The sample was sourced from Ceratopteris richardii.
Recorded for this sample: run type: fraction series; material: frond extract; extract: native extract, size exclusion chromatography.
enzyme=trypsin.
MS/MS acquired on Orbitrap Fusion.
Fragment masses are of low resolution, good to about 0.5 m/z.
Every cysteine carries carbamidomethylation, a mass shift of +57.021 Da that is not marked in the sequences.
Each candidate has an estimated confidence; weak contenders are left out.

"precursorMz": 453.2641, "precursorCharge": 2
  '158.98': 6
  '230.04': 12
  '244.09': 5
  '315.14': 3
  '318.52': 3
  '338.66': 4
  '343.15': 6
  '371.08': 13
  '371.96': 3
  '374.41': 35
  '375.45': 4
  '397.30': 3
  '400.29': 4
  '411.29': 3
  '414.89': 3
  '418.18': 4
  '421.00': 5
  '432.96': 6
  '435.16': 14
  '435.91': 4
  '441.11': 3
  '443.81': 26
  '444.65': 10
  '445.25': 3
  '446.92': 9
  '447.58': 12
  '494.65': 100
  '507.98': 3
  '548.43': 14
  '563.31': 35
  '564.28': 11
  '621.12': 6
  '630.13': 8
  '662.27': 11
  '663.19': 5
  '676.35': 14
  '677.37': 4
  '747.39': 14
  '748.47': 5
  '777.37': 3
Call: SAALYRPK
Confidence in the match: 0.99
Formula: C41H68N12O11; Bond coverage: 5 of 7; Protein's organism: Ceratopteris richardii
Fragment ions: y2+ at 244.09 | y3+ at 400.29 | y4+ at 563.31 | y5+ at 676.35 | y5++ at 338.66 | y6+ at 747.39 | y6++ at 374.41 | b2+ at 158.98 | b3+ at 230.04 | b4+ at 343.15 | b6+ at 662.27 | a4+ at 315.14 | y4+ 13C at 564.28 | b6+ 13C at 663.19 | y5+ 13C at 677.37 | y6+ 13C at 748.47